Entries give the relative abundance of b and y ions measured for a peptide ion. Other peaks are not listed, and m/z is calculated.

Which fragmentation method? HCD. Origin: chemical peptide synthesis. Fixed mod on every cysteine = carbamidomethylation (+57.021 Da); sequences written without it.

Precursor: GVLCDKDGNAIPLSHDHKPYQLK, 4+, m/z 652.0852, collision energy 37
#1 (147.113, 19) <y1>
#2 (157.097, 20) <b2>
#3 (260.197, 15) <y2>
#4 (270.181, 11) <b3>
#5 (388.255, 6) <y3>
#6 (457.266, 7) <y7 2+>
#7 (480.216, 3) <b9 2+>
#8 (488.265, 7) <y12 3+>
#9 (515.735, 5) <b10 2+>
#10 (545.239, 3) <b5>
#11 (583.309, 7) <y9 2+>
#12 (626.825, 26) <y10 2+>
#13 (648.372, 61) <y5>
#14 (673.334, 3) <b6>
#15 (683.367, 13) <y11 2+>
#16 (731.894, 100) <y12 2+>
#17 (776.466, 12) <y6>
#18 (779.387, 3) <y20 3+>
#19 (788.361, 4) <b7>
#20 (845.382, 7) <b8>
#21 (913.525, 20) <y7>
#22 (959.425, 15) <b9>
#23 (1028.552, 11) <y8>
#24 (1030.462, 27) <b10>
#25 (1143.546, 3) <b11>
#26 (1165.611, 4) <y9>
#27 (1252.643, 5) <y10>
#28 (1462.780, 7) <y12>

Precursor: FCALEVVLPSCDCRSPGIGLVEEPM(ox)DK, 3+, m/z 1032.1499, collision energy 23
#1 (308.106, 42) <b2>
#2 (379.143, 61) <b3>
#3 (492.228, 25) <b4>
#4 (506.228, 16) <y4>
#5 (621.270, 28) <b5>
#6 (635.271, 5) <y5>
#7 (720.339, 37) <b6>
#8 (764.313, 5) <y6>
#9 (819.407, 30) <b7>
#10 (852.408, 3) <y15 2+>
#11 (863.382, 3) <y7>
#12 (932.491, 31) <b8>
#13 (1081.979, 100) <y19 2+>
#14 (1138.521, 41) <y20 2+>
#15 (1188.056, 41) <y21 2+>
#16 (1237.590, 21) <y22 2+>
#17 (1300.645, 3) <y12>
#18 (1302.111, 19) <y23 2+>
#19 (1358.653, 6) <y24 2+>
#20 (1394.172, 5) <y25 2+>

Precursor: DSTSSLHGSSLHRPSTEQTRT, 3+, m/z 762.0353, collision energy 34
#1 (120.066, 1) <y1>
#2 (203.066, 7) <b2>
#3 (276.167, 1) <y2>
#4 (304.114, 3) <b3>
#5 (377.214, 2) <y3>
#6 (391.146, 2) <b4>
#7 (460.228, 1) <y8 2+>
#8 (478.178, 2) <b5>
#9 (505.273, 5) <y4>
#10 (538.278, 6) <y9 2+>
#11 (606.808, 7) <y10 2+>
#12 (634.315, 2) <y5>
#13 (663.350, 4) <y11 2+>
#14 (683.329, 6) <b13 2+>
#15 (706.866, 6) <y12 2+>
#16 (735.363, 2) <y6>
#17 (750.382, 21) <y13 2+>
#18 (778.892, 100) <y14 2+>
#19 (785.342, 2) <b8>
#20 (822.395, 1) <y7>
#21 (847.422, 89) <y15 2+>
#22 (890.416, 2) <b17 2+>
#23 (903.964, 18) <y16 2+>
#24 (919.448, 17) <y8>
#25 (947.480, 21) <y17 2+>
#26 (954.446, 1) <b18 2+>
#27 (990.996, 19) <y18 2+>
#28 (1041.520, 6) <y19 2+>

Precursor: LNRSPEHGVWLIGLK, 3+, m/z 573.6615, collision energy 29
#1 (147.113, 45) <y1>
#2 (228.134, 2) <b2>
#3 (236.137, 1) <b4 2+>
#4 (260.197, 10) <y2>
#5 (284.664, 2) <b5 2+>
#6 (317.218, 29) <y3>
#7 (349.185, 5) <b6 2+>
#8 (384.235, 5) <b3>
#9 (417.714, 69) <b7 2+>
#10 (430.302, 15) <y4>
#11 (446.225, 100) <b8 2+>
#12 (471.267, 8) <b4>
#13 (495.759, 63) <b9 2+>
#14 (511.811, 47) <y9 2+>
#15 (543.386, 13) <y5>
#16 (568.320, 23) <b5>
#17 (588.799, 58) <b10 2+>
#18 (624.859, 2) <y11 2+>
#19 (645.341, 55) <b11 2+>
#20 (668.375, 4) <y12 2+>
#21 (697.363, 60) <b6>
#22 (701.883, 12) <b12 2+>
#23 (729.466, 45) <y6>
#24 (746.425, 3) <y13 2+>
#25 (786.936, 8) <b14 2+>
#26 (803.447, 8) <y14 2+>
#27 (828.534, 14) <y7>
#28 (834.422, 6) <b7>
#29 (885.556, 48) <y8>
#30 (891.443, 2) <b8>
#31 (990.512, 4) <b9>
#32 (1022.615, 4) <y9>

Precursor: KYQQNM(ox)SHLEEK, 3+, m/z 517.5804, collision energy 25
#1 (147.113, 36) <y1>
#2 (276.155, 12) <y2>
#3 (502.229, 7) <y8 2+>
#4 (566.259, 8) <y9 2+>
#5 (573.772, 7) <b9 2+>
#6 (630.288, 26) <y10 2+>
#7 (638.293, 43) <b10 2+>
#8 (662.326, 8) <b5>
#9 (702.814, 94) <b11 2+>
#10 (711.820, 100) <y11 2+>
#11 (742.373, 7) <y6>

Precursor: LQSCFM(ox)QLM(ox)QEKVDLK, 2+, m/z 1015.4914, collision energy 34
#1 (147.113, 39) <y1>
#2 (242.150, 82) <b2>
#3 (260.197, 100) <y2>
#4 (329.182, 29) <b3>
#5 (375.224, 56) <y3>
#6 (474.292, 30) <y4>
#7 (602.387, 40) <y5>
#8 (731.430, 19) <y6>
#9 (894.920, 11) <y14 2+>
#10 (1006.524, 18) <y8>
#11 (1119.608, 15) <y9>
#12 (1247.666, 16) <y10>

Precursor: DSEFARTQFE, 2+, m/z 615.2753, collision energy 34
#1 (148.060, 64) <y1>
#2 (203.066, 43) <b2>
#3 (295.129, 75) <y2>
#4 (332.109, 34) <b3>
#5 (404.185, 1) <b7 2+>
#6 (423.187, 2) <y3>
#7 (449.725, 1) <y7 2+>
#8 (468.215, 2) <b8 2+>
#9 (479.177, 6) <b4>
#10 (524.235, 3) <y4>
#11 (541.749, 2) <b9 2+>
#12 (550.214, 2) <b5>
#13 (680.336, 36) <y5>
#14 (706.315, 17) <b6>
#15 (751.373, 94) <y6>
#16 (807.363, 10) <b7>
#17 (898.442, 100) <y7>
#18 (935.422, 54) <b8>
#19 (1027.484, 26) <y8>
#20 (1082.490, 8) <b9>

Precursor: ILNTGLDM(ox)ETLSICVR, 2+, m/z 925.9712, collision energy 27
#1 (175.119, 43) <y1>
#2 (227.175, 35) <b2>
#3 (341.218, 45) <b3>
#4 (434.218, 90) <y3>
#5 (499.287, 40) <b5>
#6 (547.302, 59) <y4>
#7 (634.334, 100) <y5>
#8 (705.342, 38) <y12 2+>
#9 (747.418, 41) <y6>
#10 (755.866, 37) <y13 2+>
#11 (848.466, 59) <y7>
#12 (1124.544, 74) <y9>
#13 (1239.571, 85) <y10>
#14 (1409.676, 59) <y12>

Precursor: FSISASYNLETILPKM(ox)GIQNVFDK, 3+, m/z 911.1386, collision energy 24
#1 (147.113, 7) <y1>
#2 (235.108, 64) <b2>
#3 (262.140, 7) <y2>
#4 (348.192, 11) <b3>
#5 (409.208, 11) <y3>
#6 (435.224, 21) <b4>
#7 (506.261, 9) <b5>
#8 (622.320, 6) <y5>
#9 (646.837, 35) <y11 2+>
#10 (703.379, 20) <y12 2+>
#11 (750.378, 5) <y6>
#12 (810.445, 15) <y14 2+>
#13 (874.966, 14) <y15 2+>
#14 (906.466, 63) <b16 2+>
#15 (920.484, 5) <y8>
#16 (931.508, 12) <y16 2+>
#17 (988.530, 30) <y17 2+>
#18 (1067.519, 9) <y9>
#19 (1070.061, 32) <y18 2+>
#20 (1113.577, 83) <y19 2+>
#21 (1149.096, 54) <y20 2+>
#22 (1162.104, 9) <b21 2+>
#23 (1192.612, 100) <y21 2+>
#24 (1195.614, 6) <y10>
#25 (1249.154, 15) <y22 2+>
#26 (1292.667, 35) <y11>
#27 (1292.670, 35) <y23 2+>
#28 (1293.151, 25) <b23 2+>
#29 (1405.751, 13) <y12>

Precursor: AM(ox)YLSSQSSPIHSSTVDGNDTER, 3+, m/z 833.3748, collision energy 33
#1 (175.119, 24) <y1>
#2 (219.080, 100) <b2>
#3 (304.162, 5) <y2>
#4 (382.143, 58) <b3>
#5 (405.209, 27) <y3>
#6 (520.236, 6) <y4>
#7 (582.259, 7) <b5>
#8 (659.287, 26) <y12 2+>
#9 (691.301, 60) <y6>
#10 (764.355, 22) <y14 2+>
#11 (797.364, 5) <b15 2+>
#12 (806.328, 22) <y7>
#13 (807.871, 14) <y15 2+>
#14 (851.387, 16) <y16 2+>
#15 (905.396, 13) <y8>
#16 (958.933, 20) <y18 2+>
#17 (1002.449, 55) <y19 2+>
#18 (1006.444, 10) <y9>
#19 (1058.991, 22) <y20 2+>
#20 (1093.476, 26) <y10>
#21 (1140.522, 22) <y21 2+>
#22 (1162.503, 5) <b22 2+>
#23 (1180.508, 54) <y11>
#24 (1317.567, 34) <y12>
#25 (1527.703, 21) <y14>

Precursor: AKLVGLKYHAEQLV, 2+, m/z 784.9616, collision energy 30
#1 (118.086, 7) <y1>
#2 (200.139, 57) <b2>
#3 (231.170, 8) <y2>
#4 (313.223, 32) <b3>
#5 (412.292, 22) <b4>
#6 (605.851, 18) <b11 2+>
#7 (669.880, 100) <b12 2+>
#8 (685.396, 13) <y12 2+>
#9 (696.367, 19) <y6>
#10 (726.422, 95) <b13 2+>
#11 (859.431, 11) <y7>
#12 (987.526, 17) <y8>
#13 (1010.615, 15) <b9>
#14 (1157.631, 51) <y10>
#15 (1210.694, 19) <b11>
#16 (1256.700, 32) <y11>
#17 (1369.784, 14) <y12>

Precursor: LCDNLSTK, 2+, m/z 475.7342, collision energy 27
#1 (147.113, 6) <y1>
#2 (248.160, 8) <y2>
#3 (274.122, 23) <b2>
#4 (335.193, 14) <y3>
#5 (389.149, 3) <b3>
#6 (419.192, 22) <y7 2+>
#7 (448.277, 4) <y4>
#8 (503.192, 5) <b4>
#9 (562.320, 13) <y5>
#10 (616.276, 2) <b5>
#11 (677.346, 90) <y6>
#12 (837.377, 100) <y7>